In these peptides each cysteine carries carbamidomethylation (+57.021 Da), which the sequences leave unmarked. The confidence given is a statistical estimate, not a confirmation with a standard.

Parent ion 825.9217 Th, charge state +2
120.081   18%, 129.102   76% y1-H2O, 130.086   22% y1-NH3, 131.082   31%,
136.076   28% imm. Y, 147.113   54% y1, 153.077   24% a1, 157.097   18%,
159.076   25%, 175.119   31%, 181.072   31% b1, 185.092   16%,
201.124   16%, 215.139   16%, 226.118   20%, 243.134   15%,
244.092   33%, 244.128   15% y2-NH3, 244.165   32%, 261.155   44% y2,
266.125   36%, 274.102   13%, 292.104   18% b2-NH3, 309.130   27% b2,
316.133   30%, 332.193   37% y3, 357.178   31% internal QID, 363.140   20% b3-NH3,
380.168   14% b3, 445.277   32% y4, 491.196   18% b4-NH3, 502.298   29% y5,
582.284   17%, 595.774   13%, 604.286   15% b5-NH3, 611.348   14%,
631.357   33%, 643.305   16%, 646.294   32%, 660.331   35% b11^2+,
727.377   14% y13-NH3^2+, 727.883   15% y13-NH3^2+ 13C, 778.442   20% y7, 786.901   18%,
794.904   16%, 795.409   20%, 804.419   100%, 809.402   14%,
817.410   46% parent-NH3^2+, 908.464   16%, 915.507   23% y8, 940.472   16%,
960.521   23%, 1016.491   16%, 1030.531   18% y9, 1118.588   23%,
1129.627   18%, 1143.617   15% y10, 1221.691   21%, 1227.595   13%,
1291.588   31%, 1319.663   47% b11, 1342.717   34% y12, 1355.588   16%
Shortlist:
  [+43.0058]-HQAQIDHYLGLANK (90%)
Modified residues: carbamylation on the N-terminus | Mass error: +0.9 ppm | Matched intensity: 49% | Backbone bonds with an ion: 12 of 13 | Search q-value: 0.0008 | Protein: Reticulon-4 (RTN4, Q9NQC3) | Species: Homo sapiens | Stretches of unproven order: Y8-L9

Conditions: The sample originates from Homo sapiens. Sample conditions: strain: SUM159; material: cancer cells; resistance: MZ1-resistant; extract: total proteome. Protease for the digest: trypsin. Fragmentation mode: HCD.